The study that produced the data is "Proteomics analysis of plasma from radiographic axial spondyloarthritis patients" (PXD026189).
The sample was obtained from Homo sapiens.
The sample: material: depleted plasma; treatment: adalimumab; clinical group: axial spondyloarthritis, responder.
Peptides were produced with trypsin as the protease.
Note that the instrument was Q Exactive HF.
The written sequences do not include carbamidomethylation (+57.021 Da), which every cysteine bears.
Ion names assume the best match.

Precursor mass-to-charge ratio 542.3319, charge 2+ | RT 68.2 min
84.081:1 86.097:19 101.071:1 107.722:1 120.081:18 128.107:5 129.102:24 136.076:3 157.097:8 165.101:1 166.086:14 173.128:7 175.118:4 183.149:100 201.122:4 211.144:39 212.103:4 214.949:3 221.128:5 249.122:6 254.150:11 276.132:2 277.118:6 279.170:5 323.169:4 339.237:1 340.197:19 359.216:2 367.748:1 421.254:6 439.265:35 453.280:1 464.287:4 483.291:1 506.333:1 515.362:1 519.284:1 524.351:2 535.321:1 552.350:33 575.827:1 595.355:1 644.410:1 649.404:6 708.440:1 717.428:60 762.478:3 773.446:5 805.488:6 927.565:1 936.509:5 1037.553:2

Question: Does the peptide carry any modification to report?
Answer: No modifications to list.

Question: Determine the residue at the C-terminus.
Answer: Residue: phenylalanine (F).

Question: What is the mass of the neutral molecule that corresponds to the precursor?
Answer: The calculation (m/z − 1.00728) × 2 returns 1082.649 Da.

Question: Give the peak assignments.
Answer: {"imm K-NH3": 84.081, "imm L/I": 86.097, "imm F": 120.081, "a2": 129.102, "b2": 157.097, "y1": 166.086, "b3": 254.150, "y2": 279.170, "internal-PNK": 340.197, "y6++": 359.216, "internal-PNKV": 439.265, "internal-IPNK": 453.280, "b5": 464.287, "y4": 506.333, "internal-PNKVI": 552.350, "internal-PIPNKV": 649.404, "y6": 717.428, "b8": 805.488, "y8": 927.565}

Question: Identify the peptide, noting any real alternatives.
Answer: GVPIPNKVIF
Confidence: 0.99

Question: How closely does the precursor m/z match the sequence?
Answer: The m/z should be 542.3317 in theory, so the error is +0.4 ppm.

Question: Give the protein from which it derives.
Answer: Alpha-2-macroglobulin (A2M, P01023), residues 376 to 385.